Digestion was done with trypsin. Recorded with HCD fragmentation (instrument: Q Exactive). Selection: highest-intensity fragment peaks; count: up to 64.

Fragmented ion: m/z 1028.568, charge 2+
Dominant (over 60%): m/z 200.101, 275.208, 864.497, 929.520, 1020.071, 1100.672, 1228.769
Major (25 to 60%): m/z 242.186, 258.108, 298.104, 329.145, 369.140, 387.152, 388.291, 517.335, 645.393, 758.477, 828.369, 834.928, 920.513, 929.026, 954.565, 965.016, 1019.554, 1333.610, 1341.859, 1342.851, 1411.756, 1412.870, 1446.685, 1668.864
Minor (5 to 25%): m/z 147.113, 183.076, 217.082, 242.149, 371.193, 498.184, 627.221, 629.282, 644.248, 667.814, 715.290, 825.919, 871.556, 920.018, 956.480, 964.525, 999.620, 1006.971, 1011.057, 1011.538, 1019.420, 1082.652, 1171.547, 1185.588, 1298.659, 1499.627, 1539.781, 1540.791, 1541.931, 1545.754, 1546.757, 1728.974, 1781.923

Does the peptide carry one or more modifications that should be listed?
No, none to report.

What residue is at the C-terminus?
Lysine, K.

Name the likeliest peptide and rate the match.
AQEGEEALKTQLLQELKK (near certain, 99%)

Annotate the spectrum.
| m/z | ion |
|---|---|
| 147.113 | y1 |
| 275.208 | y2 |
| 388.291 | y3 |
| 517.335 | y4 |
| 645.393 | y5 |
| 758.477 | y6 |
| 871.556 | y7 |
| 999.620 | y8 |
| 1100.672 | y9 |
| 1228.769 | y10 |
| 1341.859 | y11 |
| 1412.870 | y12 |
| 1541.931 | y13 |
| 864.497 | y15^2 |
| 929.026 | y16^2 |
| 200.101 | b2 |
| 329.145 | b3 |
| 644.248 | b6 |
| 715.290 | b7 |
| 828.369 | b8 |
| 956.480 | b9 |
| 1185.588 | b11 |
| 1298.659 | b12 |
| 1411.756 | b13 |
| 1539.781 | b14 |
| 1668.864 | b15 |
| 834.928 | b15^2 |
| 1781.923 | b16 |
| 1082.652 | y9-H2O |
| 920.018 | y16-H2O^2 |
| 920.513 | y16-NH3^2 |
| 183.076 | b2-NH3 |
| 369.140 | b4-NH3 |
| 498.184 | b5-NH3 |
| 627.221 | b6-NH3 |
| 825.919 | b15-H2O^2 |
| 1019.554 | precursor-H2O^2 |
| 1020.071 | precursor-NH3^2 |
| 242.149 | int(QL) |
| 242.186 | int(LK) |
| 258.108 | int(QE) |
| 371.193 | int(LQE) |
| 387.152 | int(GEEA) |
| 929.520 | y16^2+i |
| 1342.851 | y11+i |
| 1540.791 | b14+i |

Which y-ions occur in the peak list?
y1, y2, y3, y4, y5, y6, y7, y8, y9, y10, y11, y12, y13, y15 and y16.

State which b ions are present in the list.
b2, b3, b6, b7, b8, b9, b11, b12, b13, b14, b15 and b16.

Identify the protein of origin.
CLIC N-terminal domain-containing protein (NEMVEDRAFT_v1g242968, A7S5C0), residues 131 to 148.

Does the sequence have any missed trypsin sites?
2 (after K9 and K17).